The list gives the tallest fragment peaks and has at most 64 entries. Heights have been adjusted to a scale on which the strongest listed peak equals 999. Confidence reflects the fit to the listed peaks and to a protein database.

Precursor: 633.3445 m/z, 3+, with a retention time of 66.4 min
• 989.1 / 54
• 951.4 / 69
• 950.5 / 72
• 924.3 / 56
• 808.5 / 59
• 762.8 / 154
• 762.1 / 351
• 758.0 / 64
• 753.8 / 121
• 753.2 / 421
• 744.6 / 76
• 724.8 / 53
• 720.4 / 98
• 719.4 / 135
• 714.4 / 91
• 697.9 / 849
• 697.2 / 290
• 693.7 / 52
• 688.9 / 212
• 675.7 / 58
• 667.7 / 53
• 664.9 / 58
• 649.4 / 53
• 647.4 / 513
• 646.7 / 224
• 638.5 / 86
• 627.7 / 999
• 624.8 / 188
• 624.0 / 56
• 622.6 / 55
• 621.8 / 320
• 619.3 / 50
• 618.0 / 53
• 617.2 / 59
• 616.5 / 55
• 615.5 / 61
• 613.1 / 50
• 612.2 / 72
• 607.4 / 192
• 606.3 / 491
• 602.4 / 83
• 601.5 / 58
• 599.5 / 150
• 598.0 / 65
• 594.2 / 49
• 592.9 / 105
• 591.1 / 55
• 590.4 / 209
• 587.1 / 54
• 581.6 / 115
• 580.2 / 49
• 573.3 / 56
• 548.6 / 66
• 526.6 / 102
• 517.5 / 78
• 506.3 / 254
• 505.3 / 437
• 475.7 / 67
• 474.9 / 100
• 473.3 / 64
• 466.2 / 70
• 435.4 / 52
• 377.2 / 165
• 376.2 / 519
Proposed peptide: NHTLQEQVTQLTEK[TMT6plex]
Chance of being right: 0.99
Close rivals: none found
Modifications: a TMT 6/10/11-plex tag on K14; Molecular formula: C78[13C]4H137N22[15N]O28; Theoretical neutral mass: 1897.0108 Da; Error: +0.5 ppm; Share of listed intensity explained: 44%; Backbone bonds with an ion: 8 of 13; Organism: Homo sapiens
Peak annotations: y(1) (376.2), y(1) M+1 (377.2), b(4) (466.2), y(6)^2 (474.9), y(2) (505.3), b(9)^2 (526.6), b(10)^2 (590.4), b(5) (594.2), y(3) (606.3), y(3) M+1 (607.4), precursor-H2O^3 (627.7), b(11)^2 (646.7), b(12)^2 (697.2), y(4) (719.4), b(13)^2 (762.1), b(8) (950.5)

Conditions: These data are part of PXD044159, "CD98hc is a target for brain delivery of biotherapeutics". The sample originates from Homo sapiens. The sample was digested using trypsin. Acquired on Orbitrap Fusion with CID. Fragment m/z values are accurate only to about 0.5.